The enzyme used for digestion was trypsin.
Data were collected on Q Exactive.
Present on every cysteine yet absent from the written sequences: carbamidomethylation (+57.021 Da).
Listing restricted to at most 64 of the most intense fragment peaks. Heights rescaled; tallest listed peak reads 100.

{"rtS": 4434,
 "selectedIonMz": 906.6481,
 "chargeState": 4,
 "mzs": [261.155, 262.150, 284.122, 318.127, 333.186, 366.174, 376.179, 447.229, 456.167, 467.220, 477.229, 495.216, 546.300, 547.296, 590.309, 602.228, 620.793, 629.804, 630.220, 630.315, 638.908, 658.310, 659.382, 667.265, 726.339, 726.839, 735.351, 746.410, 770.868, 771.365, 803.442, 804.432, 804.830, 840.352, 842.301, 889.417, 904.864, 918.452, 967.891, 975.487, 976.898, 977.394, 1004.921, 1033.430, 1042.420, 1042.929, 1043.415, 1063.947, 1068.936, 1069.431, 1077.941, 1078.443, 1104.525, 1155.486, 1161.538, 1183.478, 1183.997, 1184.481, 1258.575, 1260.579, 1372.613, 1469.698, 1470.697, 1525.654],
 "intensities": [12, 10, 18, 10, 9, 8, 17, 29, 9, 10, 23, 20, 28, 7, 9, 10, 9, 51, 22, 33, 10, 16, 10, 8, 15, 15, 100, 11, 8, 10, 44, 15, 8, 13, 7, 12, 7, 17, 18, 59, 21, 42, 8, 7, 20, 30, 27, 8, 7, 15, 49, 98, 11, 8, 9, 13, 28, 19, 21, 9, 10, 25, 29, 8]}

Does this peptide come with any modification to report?
The answer is no.

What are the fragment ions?
735.351 y16(2+), 1078.443 b21(2+) iso1, 975.487 y10, 629.804 y13(2+), 1077.941 b21(2+), 803.442 y8, 977.394 b19(2+) iso1, 1042.929 b20(2+) iso1, 447.229 y4, 1470.697 y16 iso1, 546.300 y5, 1469.698 y16, 630.220 b6, 976.898 b19(2+), 1258.575 y13, 495.216 internal-PGGPGE, 1042.420 b20(2+), 284.122 internal-PGE, 967.891 b19-18(2+), 918.452 y9, 658.310 y14(2+), 726.839 y16-17(2+), 1069.431 b21-17(2+), 726.339 y16-18(2+), 1183.478 b24(2+), 840.352 b16(2+), 1104.525 y11, 746.410 y7, 602.228 a6, 659.382 y6, 1372.613 y15, 771.365 y17(2+) iso1, 262.150 y2, 333.186 y3, 456.167 internal-PGEGD, 1161.538 y12, 620.793 y13-18(2+), 366.174 internal-PGGPG, 770.868 y17(2+), 804.830 b15(2+), 1063.947 y23-18(2+), 842.301 b8, 904.864 b17(2+), 1068.936 b21-18(2+), 1033.430 b20-18(2+)

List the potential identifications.
SSSCAHPDHTKEAAEAESGMAPGGPGEGDGSLVNASR - 0.99

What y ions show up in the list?
y2, y3, y4, y5, y6, y7, y8, y9, y10, y11, y12, y13, y14, y15, y16 and y17.

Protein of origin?
Isoform 2 of ATP-dependent RNA helicase DHX30 (DHX30, Q7L2E3-2, Homo sapiens), residues 36 to 72.

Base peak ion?
What appears at m/z 735.351 is y16(2+), namely the last 16 residues (PGGPGEGDGSLVNASR), charge 2+.

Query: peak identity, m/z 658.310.
It is y14(2+) at m/z 658.310: the last 14 residues (GPGEGDGSLVNASR), charge 2+.